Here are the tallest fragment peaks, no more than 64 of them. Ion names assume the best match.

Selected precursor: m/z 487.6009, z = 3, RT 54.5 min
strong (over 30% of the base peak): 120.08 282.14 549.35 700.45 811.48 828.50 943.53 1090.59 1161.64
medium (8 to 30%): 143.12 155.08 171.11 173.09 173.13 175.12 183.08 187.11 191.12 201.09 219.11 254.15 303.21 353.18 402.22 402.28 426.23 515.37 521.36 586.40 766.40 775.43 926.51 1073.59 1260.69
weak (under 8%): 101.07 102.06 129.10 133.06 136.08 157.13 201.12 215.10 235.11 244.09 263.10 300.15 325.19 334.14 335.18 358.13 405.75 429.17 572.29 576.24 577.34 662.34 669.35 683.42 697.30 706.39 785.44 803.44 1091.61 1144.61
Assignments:
mz,ion
101.07,imm(Q)
102.06,a1
120.08,imm(F)
143.12,int AV-CO
171.11,int AV
173.09,a2
175.12,y1
183.08,b2-H2O
191.12,int AF-CO
201.09,b2
219.11,int AF
235.11,int FD-CO
244.09,int DQ
263.10,int FD
282.14,b3-H2O
300.15,b3
303.21,y2
334.14,int AFD
353.18,b4-H2O
358.13,int DQN
402.28,y3
429.17,int DQNA
515.37,y4
586.40,y5
683.42,y6-NH3
700.45,y6
811.48,y7-NH3
828.50,y7
926.51,y8-NH3
943.53,y8
1090.59,y9
1144.61,y10-NH3
1161.64,y10
Proposed peptides: {"EAVAFDQNALVKR": "99%"}
Mods: none | Precursor mass error: +1.7 ppm | Explained intensity: 74% | Bonds covered: 11 of 12 | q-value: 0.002 | Protein: BLOC-1-related complex subunit 5 (BORCS5, Q969J3) | Protein positions: 105-117 | Organism: Homo sapiens | Precursor neutral mass: 1459.781 Da

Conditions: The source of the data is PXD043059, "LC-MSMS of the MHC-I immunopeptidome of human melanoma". This one is from Homo sapiens. The sample: extract: MHC class I immunoprecipitated peptides. Which protease was used? None; the peptides were measured undigested. Instrument of acquisition: orbitrap.